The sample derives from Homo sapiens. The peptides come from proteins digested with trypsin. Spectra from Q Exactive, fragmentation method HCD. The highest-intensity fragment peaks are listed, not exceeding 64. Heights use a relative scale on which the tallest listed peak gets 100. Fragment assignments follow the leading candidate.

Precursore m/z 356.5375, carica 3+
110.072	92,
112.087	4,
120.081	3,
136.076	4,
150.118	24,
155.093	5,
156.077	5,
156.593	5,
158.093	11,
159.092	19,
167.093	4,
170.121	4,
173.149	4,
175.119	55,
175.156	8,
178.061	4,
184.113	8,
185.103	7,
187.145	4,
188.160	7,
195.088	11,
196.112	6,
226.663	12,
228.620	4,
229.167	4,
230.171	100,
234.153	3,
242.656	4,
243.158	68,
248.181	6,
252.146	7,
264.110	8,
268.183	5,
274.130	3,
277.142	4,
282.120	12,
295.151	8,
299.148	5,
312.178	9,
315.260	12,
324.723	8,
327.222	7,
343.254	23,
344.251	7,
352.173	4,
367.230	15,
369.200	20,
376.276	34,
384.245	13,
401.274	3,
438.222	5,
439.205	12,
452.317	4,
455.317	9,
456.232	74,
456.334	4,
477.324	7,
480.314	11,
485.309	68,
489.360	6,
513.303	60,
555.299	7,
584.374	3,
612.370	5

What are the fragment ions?
m/z 175.119: y1 +R
m/z 312.178: y2 +H
m/z 156.593: y2^2+
m/z 369.200: y3 +G
m/z 185.103: y3^2+
m/z 456.232: y4 +S
m/z 228.620: y4^2+
m/z 555.299: y5 +V
m/z 327.222: b1 +[TMT6plex]-P
m/z 513.303: b2 +W
m/z 612.370: b3 +V
m/z 158.093: y1-NH3
m/z 295.151: y2-NH3
m/z 352.173: y3-NH3
m/z 438.222: y4-H2O
m/z 439.205: y4-NH3
m/z 485.309: a2
m/z 584.374: a3
m/z 167.093: internal GH-CO
m/z 195.088: internal GH
m/z 264.110: internal SGH-H2O
m/z 282.120: internal SGH
m/z 110.072: Imm-H
m/z 112.087: Imm-R-NH3
m/z 159.092: Imm-W
m/z 230.171: cleaved tag

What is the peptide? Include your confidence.
[TMT6plex]-PWVSGHR
Probability: 0.99

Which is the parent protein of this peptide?
Coagulation factor XIII A chain (F13A1, P00488), residues 698 to 704.

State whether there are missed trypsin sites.
None present.

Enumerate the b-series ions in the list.
b1, b2 and b3.